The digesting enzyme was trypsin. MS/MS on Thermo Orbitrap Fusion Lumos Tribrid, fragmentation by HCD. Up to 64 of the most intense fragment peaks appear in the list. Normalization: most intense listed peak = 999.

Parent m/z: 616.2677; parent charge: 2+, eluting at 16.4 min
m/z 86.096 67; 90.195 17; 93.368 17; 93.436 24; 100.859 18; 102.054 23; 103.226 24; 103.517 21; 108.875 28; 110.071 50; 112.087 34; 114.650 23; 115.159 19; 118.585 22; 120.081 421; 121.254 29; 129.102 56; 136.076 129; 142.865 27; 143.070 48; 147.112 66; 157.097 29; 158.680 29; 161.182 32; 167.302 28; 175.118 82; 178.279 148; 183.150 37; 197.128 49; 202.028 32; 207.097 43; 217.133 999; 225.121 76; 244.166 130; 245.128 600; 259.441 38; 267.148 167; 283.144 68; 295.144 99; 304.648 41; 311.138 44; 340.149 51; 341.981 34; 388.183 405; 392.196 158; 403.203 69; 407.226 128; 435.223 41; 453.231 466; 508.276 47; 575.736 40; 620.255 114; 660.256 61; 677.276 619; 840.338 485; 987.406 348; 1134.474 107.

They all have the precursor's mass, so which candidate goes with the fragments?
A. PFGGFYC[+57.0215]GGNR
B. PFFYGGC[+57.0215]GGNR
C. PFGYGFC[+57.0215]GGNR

Choice B (PFFYGGC[+57.0215]GGNR). Per candidate, the matched b and y ions number 5 for A, 9 for B and 5 for C.

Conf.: very strong, 99%
Annotation: immonium R-NH3 112.087 | immonium F 120.081 | immonium Y 136.076 | y1 175.118 | a2 217.133 | b2 245.128 | internal FF-CO 267.148 | internal FY-CO 283.144 | internal FF 295.144 | internal FY 311.138 | b3 392.196 | y4 403.203 | y6 620.255 | y7-NH3 660.256 | y7 677.276 | y8 840.338 | y9 987.406 | y10 1134.474